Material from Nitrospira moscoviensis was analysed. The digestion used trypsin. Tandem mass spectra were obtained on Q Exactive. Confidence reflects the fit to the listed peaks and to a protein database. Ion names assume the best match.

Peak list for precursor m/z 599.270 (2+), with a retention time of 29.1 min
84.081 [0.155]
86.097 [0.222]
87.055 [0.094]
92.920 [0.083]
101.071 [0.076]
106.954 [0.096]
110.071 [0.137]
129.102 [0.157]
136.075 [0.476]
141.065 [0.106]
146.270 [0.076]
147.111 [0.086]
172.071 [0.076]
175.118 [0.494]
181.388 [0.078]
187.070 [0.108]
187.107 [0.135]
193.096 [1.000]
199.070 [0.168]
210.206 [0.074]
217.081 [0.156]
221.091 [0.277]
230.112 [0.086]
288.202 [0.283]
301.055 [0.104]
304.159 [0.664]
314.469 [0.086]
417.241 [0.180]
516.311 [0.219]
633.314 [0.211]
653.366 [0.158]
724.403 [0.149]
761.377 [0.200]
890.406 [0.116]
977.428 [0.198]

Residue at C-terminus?
R = arginine.

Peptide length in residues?
10 residues.

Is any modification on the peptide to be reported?
No, nothing to report.

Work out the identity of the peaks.
175.118 → y1
304.159 → y2
633.314 → y5
761.377 → y6
890.406 → y7
221.091 → b2
193.096 → a2
199.070 → internal-SE-18
217.081 → internal-SE
230.112 → internal-QT
86.097 → immonium L/I
101.071 → immonium Q
136.075 → immonium Y

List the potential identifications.
- GYSEQTLDER (99%)

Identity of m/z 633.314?
You are looking at y5 at m/z 633.314, which corresponds to the last 5 residues (TLDER), charge 1+.